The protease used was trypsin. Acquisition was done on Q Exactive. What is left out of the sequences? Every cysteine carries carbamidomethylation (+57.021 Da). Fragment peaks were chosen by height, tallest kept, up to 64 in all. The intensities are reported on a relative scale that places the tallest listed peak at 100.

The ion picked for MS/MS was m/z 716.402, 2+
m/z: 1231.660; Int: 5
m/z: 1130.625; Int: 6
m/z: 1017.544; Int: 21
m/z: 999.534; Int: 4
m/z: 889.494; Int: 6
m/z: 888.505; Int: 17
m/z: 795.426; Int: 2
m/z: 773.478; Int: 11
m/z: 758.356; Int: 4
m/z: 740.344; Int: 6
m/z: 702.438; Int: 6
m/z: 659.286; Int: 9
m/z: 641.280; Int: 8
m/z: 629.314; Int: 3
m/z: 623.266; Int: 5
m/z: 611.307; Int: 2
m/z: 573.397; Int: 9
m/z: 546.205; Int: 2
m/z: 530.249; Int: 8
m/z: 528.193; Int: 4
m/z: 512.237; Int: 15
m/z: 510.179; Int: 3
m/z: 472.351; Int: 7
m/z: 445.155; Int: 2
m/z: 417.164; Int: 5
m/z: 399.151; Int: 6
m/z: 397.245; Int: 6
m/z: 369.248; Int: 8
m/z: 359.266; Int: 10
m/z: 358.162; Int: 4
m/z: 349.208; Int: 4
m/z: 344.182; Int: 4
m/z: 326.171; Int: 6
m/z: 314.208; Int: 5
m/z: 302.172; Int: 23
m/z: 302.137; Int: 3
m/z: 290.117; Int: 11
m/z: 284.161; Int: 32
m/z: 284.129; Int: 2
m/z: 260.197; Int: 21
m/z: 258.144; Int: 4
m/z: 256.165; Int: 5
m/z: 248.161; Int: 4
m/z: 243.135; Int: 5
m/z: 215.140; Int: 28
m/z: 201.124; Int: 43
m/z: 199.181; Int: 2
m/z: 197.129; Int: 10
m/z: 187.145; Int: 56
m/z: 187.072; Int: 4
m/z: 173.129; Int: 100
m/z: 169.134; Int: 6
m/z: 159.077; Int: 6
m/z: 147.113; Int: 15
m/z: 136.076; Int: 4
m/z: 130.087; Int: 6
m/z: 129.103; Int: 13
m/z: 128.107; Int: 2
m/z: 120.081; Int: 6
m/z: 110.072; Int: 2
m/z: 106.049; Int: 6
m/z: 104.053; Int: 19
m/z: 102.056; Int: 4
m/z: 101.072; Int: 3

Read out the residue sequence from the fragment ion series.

The neutral mass is 1430.789 Da for the 2+ precursor at m/z 716.402.

y fragments, read from the C-terminus, starting with one water and one proton (19.018):
y1 147.113: +128.095 = K
y2 260.197: +113.084 = L/I
y3 359.266: +99.069 = V
y4 472.351: +113.085 = L/I
y5 573.397: +101.046 = T
y6 702.438: +129.041 = E
y7 773.478: +71.040 = A
y8 888.505: +115.027 = D
y9 1017.544: +129.039 = E
y10 1130.625: +113.081 = L/I
From the last y ion to the intact peptide (MH+): 301.17 = a stretch that the mass alone does not identify

The b ladder begins at 1.007 (a proton) and is read from the N-terminus:
b2 201.124: +200.117 = possibly L/I + S, or T + V (order not shown)
b3 302.172: +101.048 = T

Together the steps give [200.117]TLEDAETLVLK, with each open stretch written as its mass. I and L are not distinguished.

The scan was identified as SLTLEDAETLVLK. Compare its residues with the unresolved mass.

SL accounts for the 200.117 gap (calc. 200.116).
Calculated mass 1430.787 Da; observed 1430.789 Da.

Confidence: high
Fragment ions:
y1 147.11
y2 260.20
y3 359.27
y4 472.35
y5 573.40
y6 702.44
y7 773.48
y8 888.51
y9 1017.54
y10 1130.63
b2 201.12
b3 302.17
y1-H2O 129.10
y1-NH3 130.09
y9-H2O 999.53
b3-H2O 284.16
b4-H2O 397.25
a2 173.13
DA-CO internal 159.08
DA internal 187.07
LT-CO internal 187.15
LT-H2O internal 197.13
LT internal 215.14
LE internal 243.14
AET internal 302.14
TLV internal 314.21
TLE-H2O internal 326.17
TLE internal 344.18
LED internal 358.16
DAET internal 417.16
EDAE internal 445.16
imm(E) 102.06